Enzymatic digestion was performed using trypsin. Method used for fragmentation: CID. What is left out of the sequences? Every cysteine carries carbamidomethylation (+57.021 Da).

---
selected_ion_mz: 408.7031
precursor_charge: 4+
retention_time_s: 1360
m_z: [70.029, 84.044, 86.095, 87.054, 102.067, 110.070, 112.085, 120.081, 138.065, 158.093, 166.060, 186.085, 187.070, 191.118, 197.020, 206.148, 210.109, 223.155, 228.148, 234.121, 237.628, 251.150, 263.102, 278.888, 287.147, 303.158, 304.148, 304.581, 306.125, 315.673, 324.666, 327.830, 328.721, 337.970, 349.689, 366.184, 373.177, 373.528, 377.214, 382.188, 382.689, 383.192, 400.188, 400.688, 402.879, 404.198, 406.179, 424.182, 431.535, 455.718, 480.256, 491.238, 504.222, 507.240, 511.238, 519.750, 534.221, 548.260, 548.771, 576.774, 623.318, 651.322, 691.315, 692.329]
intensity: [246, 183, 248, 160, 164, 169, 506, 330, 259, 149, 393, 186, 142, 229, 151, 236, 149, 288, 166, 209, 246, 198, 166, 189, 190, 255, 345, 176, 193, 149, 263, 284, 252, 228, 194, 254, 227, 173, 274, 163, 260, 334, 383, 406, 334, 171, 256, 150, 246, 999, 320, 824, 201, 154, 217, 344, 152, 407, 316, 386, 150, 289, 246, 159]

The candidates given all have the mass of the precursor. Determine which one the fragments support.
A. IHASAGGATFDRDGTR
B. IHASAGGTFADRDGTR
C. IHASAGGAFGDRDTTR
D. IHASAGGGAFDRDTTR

Candidate D. Matched ions (b and y): 6 for A, 6 for B, 8 for C and 13 for D.

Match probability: 0.99
Annotation: y(3) at 377.214; y(6) 2+ at 382.188; y(7) 2+ at 455.718; y(7) 3+ at 304.148; y(8) 2+ at 491.238; y(8) 3+ at 327.830; y(9) 2+ at 519.750; y(10) 2+ at 548.260; y(11) 2+ at 576.774; y(14) 2+ at 691.315; b(2) at 251.150; b(5) at 480.256; b(8) at 651.322; y(1)-NH3 at 158.093; y(5)-H2O 2+ at 315.673; y(6)-H2O 2+ at 373.177; y(9)-NH3 2+ at 511.238; a(2) at 223.155; parent-H2O 4+ at 404.198; internal-FD at 263.102; imm. L/I at 86.095; imm. H at 110.070; imm. F at 120.081